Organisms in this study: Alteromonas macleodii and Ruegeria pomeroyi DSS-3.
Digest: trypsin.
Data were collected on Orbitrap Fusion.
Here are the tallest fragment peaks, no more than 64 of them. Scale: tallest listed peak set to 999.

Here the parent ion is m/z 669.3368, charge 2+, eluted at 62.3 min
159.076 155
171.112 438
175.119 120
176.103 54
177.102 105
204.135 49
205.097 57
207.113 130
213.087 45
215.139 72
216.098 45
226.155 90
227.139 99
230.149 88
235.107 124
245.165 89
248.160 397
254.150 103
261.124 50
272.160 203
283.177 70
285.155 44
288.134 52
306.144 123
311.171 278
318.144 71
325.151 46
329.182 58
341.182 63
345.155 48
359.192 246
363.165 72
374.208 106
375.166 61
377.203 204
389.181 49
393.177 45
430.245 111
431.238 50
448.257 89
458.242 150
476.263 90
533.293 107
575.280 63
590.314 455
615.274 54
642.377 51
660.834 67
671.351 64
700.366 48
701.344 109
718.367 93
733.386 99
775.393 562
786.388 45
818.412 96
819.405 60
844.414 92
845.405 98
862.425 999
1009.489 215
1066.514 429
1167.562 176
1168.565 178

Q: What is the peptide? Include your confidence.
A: GLTGFSGQGGVETK
Est. probability: 0.99

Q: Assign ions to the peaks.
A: y9 = 862.425, y8 = 775.393, y6 = 590.314, b2 = 171.112, y11 = 1066.514, y2 = 248.160, b4-H2O = 311.171, y3-H2O = 359.192, y10 = 1009.489, y3 = 377.203, b3 = 272.160, y12 M+1 = 1168.565, y12 = 1167.562, int. TG = 159.076, b5-H2O = 458.242, int. FS-CO = 207.113, int. FS = 235.107, int. TGF = 306.144, y7-NH3 = 701.344, y5 = 533.293, int. GF-CO = 177.102, b3-H2O = 254.150, y9-NH3 = 845.405, y7 = 718.367, y9-H2O = 844.414, y2-H2O = 230.149, int. LT = 215.139, y12-H2O²⁺ = 575.280, b4 = 329.182, int. GF = 205.097, int. TGF-H2O = 288.134, y7-H2O = 700.366, int. TGFS = 393.177

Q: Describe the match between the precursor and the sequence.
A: The computed m/z is 669.3384; the error is therefore -2.4 ppm.

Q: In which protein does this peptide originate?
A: Methylated-DNA--protein-cysteine methyltransferase (ogt, Q5LNR9, Ruegeria pomeroyi), residues 123 to 136.

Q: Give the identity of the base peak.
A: The signal at m/z 862.425 is annotated y9: the last 9 residues (SGQGGVETK), charge 1+.

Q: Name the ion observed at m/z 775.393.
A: That's y8 at m/z 775.393, in other words the last 8 residues (GQGGVETK), charge 1+.